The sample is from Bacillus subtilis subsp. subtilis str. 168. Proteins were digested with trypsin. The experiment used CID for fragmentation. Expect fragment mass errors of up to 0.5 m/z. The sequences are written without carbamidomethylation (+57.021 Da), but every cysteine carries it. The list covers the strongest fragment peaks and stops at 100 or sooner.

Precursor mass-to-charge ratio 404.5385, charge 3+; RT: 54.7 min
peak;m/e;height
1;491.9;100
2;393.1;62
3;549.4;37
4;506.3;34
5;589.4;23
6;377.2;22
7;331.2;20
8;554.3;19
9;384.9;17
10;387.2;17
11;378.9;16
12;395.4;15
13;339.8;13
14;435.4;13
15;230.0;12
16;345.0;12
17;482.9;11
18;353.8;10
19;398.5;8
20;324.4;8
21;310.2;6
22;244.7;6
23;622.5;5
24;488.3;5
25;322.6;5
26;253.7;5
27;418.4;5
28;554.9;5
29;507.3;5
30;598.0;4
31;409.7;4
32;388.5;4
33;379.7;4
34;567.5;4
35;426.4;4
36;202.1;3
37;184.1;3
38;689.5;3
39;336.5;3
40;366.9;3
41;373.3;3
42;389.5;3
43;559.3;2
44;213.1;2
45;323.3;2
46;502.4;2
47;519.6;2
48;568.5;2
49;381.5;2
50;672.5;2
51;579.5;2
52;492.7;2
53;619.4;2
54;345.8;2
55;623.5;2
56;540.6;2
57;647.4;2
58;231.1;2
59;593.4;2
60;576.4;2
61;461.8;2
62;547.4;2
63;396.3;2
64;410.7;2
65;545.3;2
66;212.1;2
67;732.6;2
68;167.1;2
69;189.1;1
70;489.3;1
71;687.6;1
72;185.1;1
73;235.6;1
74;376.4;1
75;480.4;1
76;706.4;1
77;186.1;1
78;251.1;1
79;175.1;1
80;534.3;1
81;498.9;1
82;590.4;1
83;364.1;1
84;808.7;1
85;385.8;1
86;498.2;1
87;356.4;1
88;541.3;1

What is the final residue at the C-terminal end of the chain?
Arginine [R].

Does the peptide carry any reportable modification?
None.

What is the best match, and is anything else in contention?
NDLHLLESDR 99%

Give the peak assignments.
  377.2 y3 +SDR
  506.3 y4 +E
  310.2 y5^2 +L
  435.4 y7^2 +HL
  491.9 y8^2 +L
  549.4 y9^2 +D
  230.0 b2 +ND
  353.8 b6^2
  418.4 b7^2 +E
  488.3 y4-18
  482.9 y8-18^2
  213.1 b2-17
  345.0 b6-18^2
  202.1 a2
  489.3 y4-18 13C
  507.3 y4 13C

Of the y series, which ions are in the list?
y3, y4, y5, y7, y8 and y9.

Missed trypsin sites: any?
None.

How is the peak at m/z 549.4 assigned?
Ion y9^2 is the peak at m/z 549.4: the last 9 residues (DLHLLESDR), charge 2+.